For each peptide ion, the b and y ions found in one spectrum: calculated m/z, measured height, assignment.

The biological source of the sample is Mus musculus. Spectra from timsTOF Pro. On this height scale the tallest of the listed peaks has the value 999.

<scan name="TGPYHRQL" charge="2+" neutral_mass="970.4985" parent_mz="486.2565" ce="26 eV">
<peak_mz>870.46 840.41 813.44 716.38 712.35 556.25 553.32 419.19 416.26</peak_mz>
<y>234 101 431 793 335 330 999 275 573</y>
<assignment>"y7" "b7" "y6" "y5" "b6" "b5" "y4" "b4" "y3"</assignment>
</scan>

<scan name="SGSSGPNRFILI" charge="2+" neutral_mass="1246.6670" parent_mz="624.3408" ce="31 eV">
<peak_mz>1103.62 1016.59 1003.50 929.56 890.41 872.54 775.48 743.34 661.44 376.15</peak_mz>
<y>383 458 999 608 661 473 654 376 75 488</y>
<assignment>"y10" "y9" "b10" "y8" "b9" "y7" "y6" "b8" "y5" "b5"</assignment>
</scan>

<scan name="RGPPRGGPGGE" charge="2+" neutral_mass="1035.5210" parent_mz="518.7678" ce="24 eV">
<peak_mz>880.43 823.41 726.35 678.38 564.34 408.24 359.16 311.18</peak_mz>
<y>587 587 300 512 337 999 475 887</y>
<assignment>"y10" "y9" "y8" "b7" "b5" "b4" "y4" "b3"</assignment>
</scan>

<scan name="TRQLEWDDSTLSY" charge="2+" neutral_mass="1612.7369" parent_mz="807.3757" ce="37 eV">
<peak_mz>1044.47 986.41 929.45 814.42 800.33 628.34 570.28 499.30 483.24 382.20</peak_mz>
<y>407 194 389 462 407 629 166 351 546 999</y>
<assignment>"b8" "y8" "b7" "b6" "y7" "b5" "y5" "b4" "y4" "y3"</assignment>
</scan>

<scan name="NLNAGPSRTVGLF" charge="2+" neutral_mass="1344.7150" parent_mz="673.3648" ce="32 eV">
<peak_mz>1067.56 1010.54 1004.55 933.52 911.47 876.49 810.42 779.44 692.41 654.32 536.31 470.24 435.26 413.21 342.18 336.19</peak_mz>
<y>527 224 677 999 388 770 448 112 486 224 313 205 219 537 430 103</y>
<assignment>"b11" "b10" "y10" "y9" "b9" "y8" "b8" "y7" "y6" "b7" "y5" "b5" "y4" "b4" "b3" "y3"</assignment>
</scan>

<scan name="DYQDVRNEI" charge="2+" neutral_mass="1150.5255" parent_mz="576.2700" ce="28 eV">
<peak_mz>1020.44 891.40 873.44 777.35 745.38 630.36 621.25 531.29 522.18 407.16 375.19</peak_mz>
<y>190 257 707 184 904 774 162 999 254 380 206</y>
<assignment>"b8" "b7" "y7" "b6" "y6" "y5" "b5" "y4" "b4" "b3" "y3"</assignment>
</scan>